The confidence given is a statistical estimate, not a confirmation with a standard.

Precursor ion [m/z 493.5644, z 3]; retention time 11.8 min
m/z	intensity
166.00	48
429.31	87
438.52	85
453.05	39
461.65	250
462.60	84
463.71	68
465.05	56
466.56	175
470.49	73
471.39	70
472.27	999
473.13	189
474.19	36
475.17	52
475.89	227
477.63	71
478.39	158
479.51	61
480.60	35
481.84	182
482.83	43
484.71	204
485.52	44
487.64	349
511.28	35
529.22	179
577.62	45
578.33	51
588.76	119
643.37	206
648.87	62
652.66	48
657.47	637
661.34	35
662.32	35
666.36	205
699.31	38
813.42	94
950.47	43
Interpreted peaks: y1 = 166.00, y4 = 529.22, y5 = 666.36, b3 = 699.31, b4 = 813.42, b5 = 950.47, b5²⁺ = 475.89, b7²⁺ = 588.76, b8²⁺ = 657.47, b8³⁺ = 438.52, precursor-H2O³⁺ = 487.64
Matches:
- (tmt)-C(nem)LQNHPEHM(ox) (prob. 99%)
PTMs: a TMT 6/10/11-plex tag on the N-terminus, N-ethylmaleimide on C1 and oxidation on M9; Calculated monoisotopic mass: 1477.6645 Da; Bond coverage: 5 of 8; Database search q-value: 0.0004; Species: Mus musculus; Neutral mass: 1477.671 Da; Order not shown by the fragments: C1-Q3, P6-E7

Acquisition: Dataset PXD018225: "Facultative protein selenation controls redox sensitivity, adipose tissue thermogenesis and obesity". The analysed material came from Mus musculus. For digestion, trypsin was used. Fragment spectra were generated by CID and measured on LTQ Orbitrap Velos. Fragments were measured at unit resolution, so match them within 0.5 m/z.